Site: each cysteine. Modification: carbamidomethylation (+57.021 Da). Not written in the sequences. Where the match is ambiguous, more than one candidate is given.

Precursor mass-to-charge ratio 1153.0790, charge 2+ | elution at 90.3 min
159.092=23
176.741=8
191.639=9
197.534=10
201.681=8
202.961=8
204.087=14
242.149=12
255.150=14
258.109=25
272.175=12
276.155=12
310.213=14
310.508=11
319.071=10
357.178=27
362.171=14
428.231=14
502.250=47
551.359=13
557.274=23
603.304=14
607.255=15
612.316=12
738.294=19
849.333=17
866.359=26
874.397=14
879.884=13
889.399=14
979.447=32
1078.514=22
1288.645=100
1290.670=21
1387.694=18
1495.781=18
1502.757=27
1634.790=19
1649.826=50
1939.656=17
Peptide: WLQEVFDVPLVIQMTDDEK
Reliability: firm
Mods: none
Chemical formula: C105H161N23O33S
Theoretical neutral mass: 2304.1348 Da
Mass error: +3.8 ppm
Share of listed intensity explained: 65%
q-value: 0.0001
Observed mass: 2304.143 Da
Matched peaks: y11+ (1288.645), y14+ (1649.826), y8+ (979.447), y13+ (1502.757), int(QEV) (357.178), y7+ (866.359), int(QE) (258.109), immonium W (159.092), b4+ (557.274), y9+ (1078.514), y6+ (738.294), y12+ (1387.694), y7-NH3+ (849.333), y5+ (607.255), int(VFD) (362.171), b3+ (428.231), int(VPL) (310.213), int(PLVIQ) (551.359), a2+ (272.175), y2+ (276.155), int(LQ) (242.149)

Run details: Cleavage enzyme: trypsin. MS/MS fragmentation: HCD.